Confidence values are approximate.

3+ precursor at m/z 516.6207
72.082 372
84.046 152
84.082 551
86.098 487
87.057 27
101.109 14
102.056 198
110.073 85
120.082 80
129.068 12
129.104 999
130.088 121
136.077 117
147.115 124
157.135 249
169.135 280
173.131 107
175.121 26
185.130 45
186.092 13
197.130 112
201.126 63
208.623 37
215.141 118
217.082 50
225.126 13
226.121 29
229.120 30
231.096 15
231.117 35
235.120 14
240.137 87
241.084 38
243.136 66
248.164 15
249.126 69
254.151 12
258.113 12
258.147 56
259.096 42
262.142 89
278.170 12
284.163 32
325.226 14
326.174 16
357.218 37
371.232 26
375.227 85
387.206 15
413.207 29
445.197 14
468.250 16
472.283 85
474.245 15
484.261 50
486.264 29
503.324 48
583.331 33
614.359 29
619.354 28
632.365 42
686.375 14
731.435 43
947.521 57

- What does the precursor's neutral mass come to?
  1546.840 Da, which is the difference m/z − 1.00728 multiplied by 3.

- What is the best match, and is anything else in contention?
  [+42.0106]-LSKQFGNVEKIN[+0.9840]K
Match probability: 99%

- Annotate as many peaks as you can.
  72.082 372 imm(V)
84.046 152 imm(E-H2O)
84.082 551 imm(K-NH3)
86.098 487 imm(L/I)
87.057 27 imm(N)
101.109 14 imm(K)
102.056 198 imm(E)
110.073 85 ?
120.082 80 imm(F)
129.068 12 ?
129.104 999 y1-H2O+
130.088 121 y1-NH3+
136.077 117 ?
147.115 124 y1+
157.135 249 ?
169.135 280 ?
173.131 107 ?
175.121 26 ?
185.130 45 ?
186.092 13 ?
197.130 112 ?
201.126 63 ?
208.623 37 ?
215.141 118 a2+
217.082 50 ?
225.126 13 b2-H2O+
226.121 29 ?
229.120 30 ?
231.096 15 ?
231.117 35 ?
235.120 14 ?
240.137 87 ?
241.084 38 ?
243.136 66 b2+
248.164 15 ?
249.126 69 ?
254.151 12 ?
258.113 12 ?
258.147 56 ?
259.096 42 ?
262.142 89 y2+
278.170 12 ?
284.163 32 ?
325.226 14 ?
326.174 16 ?
357.218 37 y6-H2O++
371.232 26 b3+
375.227 85 y3+
387.206 15 ?
413.207 29 ?
445.197 14 ?
468.250 16 ?
472.283 85 ?
474.245 15 ?
484.261 50 ?
486.264 29 int(EKIN[+0.9840])
503.324 48 y4+
583.331 33 ?
614.359 29 y5-H2O+
619.354 28 ?
632.365 42 y5+
686.375 14 ?
731.435 43 y6+
947.521 57 ?